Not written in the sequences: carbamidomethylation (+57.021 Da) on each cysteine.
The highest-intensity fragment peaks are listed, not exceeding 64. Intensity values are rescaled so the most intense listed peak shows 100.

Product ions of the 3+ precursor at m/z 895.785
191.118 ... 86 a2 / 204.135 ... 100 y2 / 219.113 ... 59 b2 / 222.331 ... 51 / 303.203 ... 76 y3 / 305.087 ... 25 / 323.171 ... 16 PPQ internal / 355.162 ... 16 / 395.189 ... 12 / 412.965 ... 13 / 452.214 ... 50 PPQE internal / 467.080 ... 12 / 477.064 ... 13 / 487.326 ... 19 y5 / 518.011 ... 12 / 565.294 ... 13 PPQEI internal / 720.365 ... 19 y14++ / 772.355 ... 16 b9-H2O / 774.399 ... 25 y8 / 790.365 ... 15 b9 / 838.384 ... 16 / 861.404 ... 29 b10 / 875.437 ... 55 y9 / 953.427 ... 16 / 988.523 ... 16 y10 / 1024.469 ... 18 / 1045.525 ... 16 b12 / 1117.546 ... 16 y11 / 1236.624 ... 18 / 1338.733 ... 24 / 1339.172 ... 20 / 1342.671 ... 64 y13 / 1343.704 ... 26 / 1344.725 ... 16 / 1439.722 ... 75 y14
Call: AFLDGSGAAALASNPPQEITGDDALVGK (prob. 0.90)
Molecular formula: C116H185N31O42; Calculated mass: 2684.3293 Da; Explained intensity: 71%; Protein match: Imidazole glycerol phosphate synthase hisHF (SMACR_06935, A0A8S8ZRT9); Position in protein: 203-230; Organism: Sordaria macrospora; Stretches of unproven order: A1-F2, L3-A9, L11-A12, S13-N14, P16-Q17, G21-D23, A24-L25, G27-K28

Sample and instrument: The sample under study is from Sordaria macrospora. Conditions of this sample: genotype: wild type; medium: SWG medium. Proteins were digested with trypsin. For these measurements the instrument was Q Exactive HF and fragmentation was done by HCD.